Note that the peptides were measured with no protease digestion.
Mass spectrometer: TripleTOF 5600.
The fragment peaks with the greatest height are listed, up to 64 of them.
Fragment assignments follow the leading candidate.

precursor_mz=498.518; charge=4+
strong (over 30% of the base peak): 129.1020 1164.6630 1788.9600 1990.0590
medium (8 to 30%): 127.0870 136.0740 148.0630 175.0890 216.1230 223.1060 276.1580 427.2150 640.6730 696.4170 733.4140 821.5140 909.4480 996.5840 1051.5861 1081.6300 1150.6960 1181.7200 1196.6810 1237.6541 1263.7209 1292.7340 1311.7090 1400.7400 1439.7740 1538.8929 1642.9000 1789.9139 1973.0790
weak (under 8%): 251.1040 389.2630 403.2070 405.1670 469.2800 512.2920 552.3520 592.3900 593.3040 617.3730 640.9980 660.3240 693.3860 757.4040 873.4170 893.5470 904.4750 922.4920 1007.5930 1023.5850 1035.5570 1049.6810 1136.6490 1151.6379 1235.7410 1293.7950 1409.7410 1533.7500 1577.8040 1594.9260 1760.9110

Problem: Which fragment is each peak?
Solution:
136.07	Imm-Y
148.06	y1
175.09	a2
276.16	y2
640.67	y15(3+)
641.00	y15(3+)+i
821.51	y6
922.49	b15(2+)
1081.63	y8
1196.68	y9
1311.71	y10
1439.77	b12
1538.89	y12
1788.96	y14

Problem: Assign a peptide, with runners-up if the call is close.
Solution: AMSYVKDDIFRIYIKE
Reliability: 0.99
Alternative assignments: none found

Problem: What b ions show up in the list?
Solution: b12 and b15.

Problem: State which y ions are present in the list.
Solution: y1, y2, y6, y8, y9, y10, y12, y14 and y15.

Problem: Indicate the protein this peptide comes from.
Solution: Sequestosome-1 (SQSTM1, Q13501), residues 86 to 101.